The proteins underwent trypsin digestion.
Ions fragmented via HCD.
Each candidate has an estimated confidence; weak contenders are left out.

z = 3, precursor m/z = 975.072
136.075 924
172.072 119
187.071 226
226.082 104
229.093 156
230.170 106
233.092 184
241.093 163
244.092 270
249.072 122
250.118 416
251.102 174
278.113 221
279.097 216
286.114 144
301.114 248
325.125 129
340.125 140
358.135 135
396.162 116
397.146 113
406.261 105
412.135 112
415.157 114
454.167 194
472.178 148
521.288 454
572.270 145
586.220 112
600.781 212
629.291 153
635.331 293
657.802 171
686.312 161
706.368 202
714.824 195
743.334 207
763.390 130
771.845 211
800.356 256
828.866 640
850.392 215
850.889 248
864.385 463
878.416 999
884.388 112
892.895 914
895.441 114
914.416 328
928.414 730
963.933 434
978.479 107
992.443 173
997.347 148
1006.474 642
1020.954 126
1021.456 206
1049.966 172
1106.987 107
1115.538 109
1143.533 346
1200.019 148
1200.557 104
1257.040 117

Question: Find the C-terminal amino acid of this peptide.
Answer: D, that is, aspartate.

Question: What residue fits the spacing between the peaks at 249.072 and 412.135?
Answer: Measured gap 163.063 versus residue mass 163.063: a match to tyrosine (Y).

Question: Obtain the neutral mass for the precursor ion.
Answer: 2922.194 Da = 3 × (m/z − 1.00728).

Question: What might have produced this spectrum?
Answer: (+304.21)-TDNAGDQHGGGGGGGGGAGAAGGGGGGENYDD
Conf.: secure

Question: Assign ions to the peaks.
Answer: 249.072 y2, 412.135 y3, 997.347 y11, 406.261 b1, 521.288 b2, 635.331 b3, 706.368 b4, 763.390 b5, 878.416 b6, 1006.474 b7, 1143.533 b8, 572.270 b8²⁺, 1200.557 b9, 600.781 b9²⁺, 629.291 b10²⁺, 657.802 b11²⁺, 686.312 b12²⁺, 714.824 b13²⁺, 743.334 b14²⁺, 771.845 b15²⁺, 800.356 b16²⁺, 828.866 b17²⁺, 864.385 b18²⁺, 892.895 b19²⁺, 928.414 b20²⁺, 963.933 b21²⁺, 992.443 b22²⁺, 1020.954 b23²⁺, 884.388 b19-NH3²⁺, 978.479 a7, 1115.538 a8, 172.072 int(GGG), 187.071 int(GE), 229.093 int(GGGG), 244.092 int(DQ), 250.118 int(NY-CO), 251.102 int(YD-CO), 278.113 int(NY), 279.097 int(YD), 301.114 int(DNA), 358.135 int(DNAG), 136.075 immonium Y, 1021.456 b23²⁺ iso1

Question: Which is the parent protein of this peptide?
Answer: Heterogeneous nuclear ribonucleoprotein L (HNRNPL, P14866), residues 63 to 94.

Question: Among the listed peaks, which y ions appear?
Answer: y2, y3 and y11.

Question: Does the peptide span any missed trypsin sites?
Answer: Zero missed sites.

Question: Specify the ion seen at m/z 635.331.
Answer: The ion at m/z 635.331 is b3, corresponding to the first 3 residues (TDN), charge 1+.